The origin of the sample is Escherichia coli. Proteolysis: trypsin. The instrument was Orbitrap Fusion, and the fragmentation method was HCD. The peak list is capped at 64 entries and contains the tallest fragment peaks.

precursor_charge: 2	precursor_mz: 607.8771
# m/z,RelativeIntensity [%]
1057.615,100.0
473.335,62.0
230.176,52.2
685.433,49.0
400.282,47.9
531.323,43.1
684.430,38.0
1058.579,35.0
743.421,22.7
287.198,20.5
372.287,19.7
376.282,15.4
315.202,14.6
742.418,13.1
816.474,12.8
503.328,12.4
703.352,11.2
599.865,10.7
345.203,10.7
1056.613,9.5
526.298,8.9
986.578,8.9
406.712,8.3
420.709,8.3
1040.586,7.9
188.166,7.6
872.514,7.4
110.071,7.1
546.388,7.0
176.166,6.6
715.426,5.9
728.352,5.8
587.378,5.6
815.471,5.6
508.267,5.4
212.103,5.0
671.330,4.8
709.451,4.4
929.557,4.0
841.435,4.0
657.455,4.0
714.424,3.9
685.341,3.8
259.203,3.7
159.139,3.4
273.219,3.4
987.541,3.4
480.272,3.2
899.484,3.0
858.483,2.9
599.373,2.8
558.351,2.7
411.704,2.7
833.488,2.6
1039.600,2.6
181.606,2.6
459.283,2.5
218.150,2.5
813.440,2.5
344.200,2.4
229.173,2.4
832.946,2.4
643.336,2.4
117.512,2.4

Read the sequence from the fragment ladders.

The precursor appears at m/z 607.8771 with charge 2+; its neutral mass is 1213.740 Da.

Stepping through the y ions from the C-terminus, beginning from water plus a proton (19.018):
y1 376.282: +357.264 = K(+229.16)
y2 473.335: +97.053 = P
y3 587.378: +114.043 = N
y4 684.430: +97.052 = P
y5 815.471: +131.041 = M
Beyond the last y ion, up to the whole peptide (MH+): 399.28 = a gap that may be A + V, or G + L/I, after taking off the terminal +229.16 (this step gives no order)

b series, N-terminal end first, starting from the mass of a proton (1.007):
b1 287.198: +286.191 = G with the terminal +229.16
b2 400.282: +113.084 = L/I
b3 531.323: +131.041 = M
b5 742.418: +211.095 = a gap that may be N + P (this step gives no order)
From the final b ion to the whole peptide (MH+ minus water): 454.32 = a gap that may be K(+229.16) + P (this step gives no order)

Assigned peptide [TMT6plex]-GLMPNPK[TMT6plex], theoretical mass 1213.726 Da. Caveat: nothing in these steps tells L from I.

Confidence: very high, 98%
Matched peaks:
m/z 473.335: y2
m/z 400.282: b2
m/z 531.323: b3
m/z 684.430: y4
m/z 287.198: b1
m/z 372.287: a2
m/z 376.282: y1
m/z 742.418: b5
m/z 503.328: a3
m/z 587.378: y3
m/z 815.471: y5
m/z 714.424: a5
m/z 259.203: a1
m/z 599.373: p-NH3++